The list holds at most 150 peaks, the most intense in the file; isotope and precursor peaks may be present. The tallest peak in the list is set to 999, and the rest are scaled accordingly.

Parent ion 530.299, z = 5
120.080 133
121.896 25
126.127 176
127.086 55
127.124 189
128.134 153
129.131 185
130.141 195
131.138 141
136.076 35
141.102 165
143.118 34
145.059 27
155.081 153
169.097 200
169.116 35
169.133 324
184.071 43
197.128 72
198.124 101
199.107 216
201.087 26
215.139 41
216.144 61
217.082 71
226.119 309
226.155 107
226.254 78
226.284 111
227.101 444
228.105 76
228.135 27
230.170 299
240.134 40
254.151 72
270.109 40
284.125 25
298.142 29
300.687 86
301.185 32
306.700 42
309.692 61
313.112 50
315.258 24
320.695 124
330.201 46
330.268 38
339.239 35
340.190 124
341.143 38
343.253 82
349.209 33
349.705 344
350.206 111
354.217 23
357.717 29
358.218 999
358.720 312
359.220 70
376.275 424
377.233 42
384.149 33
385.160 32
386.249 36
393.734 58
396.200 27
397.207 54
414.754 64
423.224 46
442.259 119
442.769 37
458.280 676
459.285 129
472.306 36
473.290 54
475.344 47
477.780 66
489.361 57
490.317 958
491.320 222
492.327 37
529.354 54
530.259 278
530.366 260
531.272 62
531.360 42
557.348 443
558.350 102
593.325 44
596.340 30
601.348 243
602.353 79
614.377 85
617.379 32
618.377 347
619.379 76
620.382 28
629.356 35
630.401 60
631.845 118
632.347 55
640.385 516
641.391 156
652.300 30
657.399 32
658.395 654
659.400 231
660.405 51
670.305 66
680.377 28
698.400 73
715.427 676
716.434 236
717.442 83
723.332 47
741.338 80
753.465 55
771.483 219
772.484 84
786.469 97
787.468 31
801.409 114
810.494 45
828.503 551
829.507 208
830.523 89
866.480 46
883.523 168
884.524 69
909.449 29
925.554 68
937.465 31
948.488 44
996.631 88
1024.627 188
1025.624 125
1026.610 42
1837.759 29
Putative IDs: {"(+229.16)-LDVTLGPVPEIGGSEAPAPQNK(+229.16)": "99%"}
Theoretical neutral mass: 2646.4634 Da; Bond coverage: 15 of 21
Matched peaks:
mz,ion
126.127,reporter ion
127.086,internal GP-CO
127.124,reporter ion
128.134,reporter ion
129.131,reporter ion
130.141,reporter ion
131.138,reporter ion
141.102,internal AP-CO
145.059,internal GS
155.081,internal GP
169.097,internal AP
169.133,internal PV-CO
197.128,internal PV
198.124,internal PQ-CO
199.107,internal PE-CO
201.087,internal EA
215.139,internal TL
217.082,internal SE
226.119,internal PQ
227.101,internal PE
228.105,internal PE M+1
228.135,internal IGG
230.170,cleaved tag
240.134,internal APA
254.151,internal GPV
298.142,internal EAP
309.692,y3(2+)
315.258,a1
343.253,b1
349.705,y4-NH3(2+)
350.206,y4-NH3(2+) M+1
358.218,y4(2+)
358.720,y4(2+) M+1
359.220,y4(2+) M+2
376.275,y1
393.734,y5(2+)
397.207,internal PEIG
423.224,internal PVPE
442.259,y6(2+)
458.280,b2
459.285,b2 M+1
472.306,y2-H2O
473.290,y2-NH3
477.780,y7(2+)
490.317,y2
491.320,y2 M+1
492.327,y2 M+2
557.348,b3
558.350,b3 M+1
593.325,internal PVPEIG
601.348,y3-NH3
602.353,y3-NH3 M+1
618.377,y3
619.379,y3 M+1
620.382,y3 M+2
630.401,a4
640.385,b4-H2O
641.391,b4-H2O M+1
658.395,b4
659.400,b4 M+1
660.405,b4 M+2
698.400,y4-NH3
715.427,y4
716.434,y4 M+1
717.442,y4 M+2
753.465,b5-H2O
771.483,b5
772.484,b5 M+1
786.469,y5
787.468,y5 M+1
810.494,b6-H2O
828.503,b6
829.507,b6 M+1
883.523,y6
884.524,y6 M+1
925.554,b7
996.631,a8
1024.627,b8
1025.624,b8 M+1

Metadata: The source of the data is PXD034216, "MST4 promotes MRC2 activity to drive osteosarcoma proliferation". Species of origin: Homo sapiens. Sample conditions: strain: SaOS-2; material: osteosarcoma cells; tmt mix: MST4 overexpression and empty vector control, three replicates each. Protease: trypsin. Instrument: Orbitrap Fusion; fragmentation: HCD.